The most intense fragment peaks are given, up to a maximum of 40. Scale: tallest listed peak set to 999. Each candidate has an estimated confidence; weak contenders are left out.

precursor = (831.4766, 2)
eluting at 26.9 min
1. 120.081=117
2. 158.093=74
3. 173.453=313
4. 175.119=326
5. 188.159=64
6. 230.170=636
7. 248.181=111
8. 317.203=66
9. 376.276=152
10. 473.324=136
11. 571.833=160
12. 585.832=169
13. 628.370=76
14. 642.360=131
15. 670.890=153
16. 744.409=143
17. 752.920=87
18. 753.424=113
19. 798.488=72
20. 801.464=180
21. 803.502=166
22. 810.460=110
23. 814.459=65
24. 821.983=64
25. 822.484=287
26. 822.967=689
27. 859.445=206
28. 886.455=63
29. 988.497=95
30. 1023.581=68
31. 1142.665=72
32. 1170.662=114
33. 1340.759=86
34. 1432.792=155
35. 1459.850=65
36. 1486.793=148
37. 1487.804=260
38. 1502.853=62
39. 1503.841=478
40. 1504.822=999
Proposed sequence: [TMT6plex]-SK[TMT6plex]EYGFLGFR (confidence 0.99)
Theoretical neutral mass: 1660.9343 Da
Precursor mass error: +2.6 ppm
Intensity explained: 49%
Bonds covered: 7 of 9
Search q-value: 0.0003
Measured neutral mass: 1660.939 Da
Order not fixed by the main ion series: Y4-G5, L7-G8
Peak labels: immonium F 120.08 | y1-NH3 158.09 | y1 175.12 | tag ion 230.17 | b1 317.20 | b6++ 585.83 | b8++ 670.89 | b9++ 744.41 | b3 803.50 | prec-H2O++ 822.48 | prec-NH3++ 822.97 | y7 859.45 | y8 988.50 | b5 1023.58 | a6 1142.67 | b6 1170.66 | b8 1340.76 | b9 1487.80

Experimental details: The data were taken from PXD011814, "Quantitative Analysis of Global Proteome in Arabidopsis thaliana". Species of origin: Arabidopsis thaliana. Recorded for this sample: material: seedling. Digestion was done with trypsin. Fragmentation was carried out by HCD, with Q Exactive as the instrument.